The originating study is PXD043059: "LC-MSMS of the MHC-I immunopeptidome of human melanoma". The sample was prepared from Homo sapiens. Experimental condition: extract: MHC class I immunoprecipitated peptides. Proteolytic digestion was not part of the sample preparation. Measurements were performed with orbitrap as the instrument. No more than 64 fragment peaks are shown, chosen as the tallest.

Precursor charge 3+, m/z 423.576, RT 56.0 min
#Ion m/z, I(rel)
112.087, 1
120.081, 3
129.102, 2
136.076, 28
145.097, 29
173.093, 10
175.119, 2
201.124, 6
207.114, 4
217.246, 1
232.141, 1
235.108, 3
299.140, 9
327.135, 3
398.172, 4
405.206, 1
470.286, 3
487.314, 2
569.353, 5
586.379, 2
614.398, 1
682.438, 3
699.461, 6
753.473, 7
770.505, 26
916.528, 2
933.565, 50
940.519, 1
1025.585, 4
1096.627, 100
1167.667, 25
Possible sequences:
  TAYYALVVRGR (confident, 99%)
Chemical formula: C58H93N17O15; Matched intensity: 94%; Bonds covered: 9 of 10; Order not fixed by the main ion series: V8-R9
Peak identities:
- immonium R-NH3, 112.087
- immonium Y, 136.076
- a2, 145.097
- b2, 173.093
- y1, 175.119
- internal-AY-CO, 207.114
- y2, 232.141
- internal-AY, 235.108
- internal-YY-CO, 299.140
- internal-YY, 327.135
- internal-AYY, 398.172
- y4-NH3, 470.286
- y4, 487.314
- y5-NH3, 569.353
- y5, 586.379
- y6-NH3, 682.438
- y6, 699.461
- y7-NH3, 753.473
- y7, 770.505
- y8, 933.565
- y9, 1096.627
- y10, 1167.667